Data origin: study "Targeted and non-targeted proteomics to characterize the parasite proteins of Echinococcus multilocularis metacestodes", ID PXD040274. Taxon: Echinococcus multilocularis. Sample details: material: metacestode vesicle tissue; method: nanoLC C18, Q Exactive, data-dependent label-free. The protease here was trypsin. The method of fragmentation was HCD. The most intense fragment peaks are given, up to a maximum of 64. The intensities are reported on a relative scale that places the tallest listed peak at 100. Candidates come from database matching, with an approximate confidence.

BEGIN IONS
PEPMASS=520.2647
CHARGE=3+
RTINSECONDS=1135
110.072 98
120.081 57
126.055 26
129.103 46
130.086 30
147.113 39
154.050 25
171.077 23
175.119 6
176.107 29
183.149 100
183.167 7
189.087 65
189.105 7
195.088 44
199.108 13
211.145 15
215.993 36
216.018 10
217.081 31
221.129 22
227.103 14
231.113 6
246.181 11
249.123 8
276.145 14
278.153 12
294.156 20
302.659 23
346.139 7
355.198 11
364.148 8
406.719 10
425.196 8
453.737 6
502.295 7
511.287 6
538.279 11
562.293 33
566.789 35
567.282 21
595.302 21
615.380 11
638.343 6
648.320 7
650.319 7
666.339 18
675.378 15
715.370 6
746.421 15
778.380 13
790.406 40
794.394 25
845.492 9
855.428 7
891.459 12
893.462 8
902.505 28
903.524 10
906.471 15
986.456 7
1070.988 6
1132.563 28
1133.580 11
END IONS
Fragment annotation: y1-H2O (129.103) | y1-NH3 (130.086) | y1 (147.113) | a2 (189.087) | b2 (217.081) | y2 (278.153) | internal PEK (355.198) | y8²⁺ (453.737) | y10²⁺ (566.789) | y6 (650.319) | y7 (778.380) | b8-H2O (891.459) | y8 (906.471) | y10 (1132.563)
Plausible peptides:
1. SEPIPEKQEGSVMK, very high, 99%
Mods: none
Share of listed intensity explained: 26%
Backbone bonds with an ion: 7 of 13
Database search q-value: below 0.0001
Protein's organism: Echinococcus multilocularis
Measured neutral mass: 1557.772 Da
Residues whose order the peaks leave open: S1-E2, P3-I4, P5-E6, E9-V12
Likely interfering peptide: HGVMIGAQVK, 2+, precursor 520.29. Ions: b2 (195.088) | y2 (246.181) | b3 (294.156) | b4 (425.196) | y5 (502.295) | b5 (538.279) | b6 (595.302) | y6 (615.380) | b7 (666.339) | y7 (746.421) | b8 (794.394) | y8 (845.492) | b9 (893.462)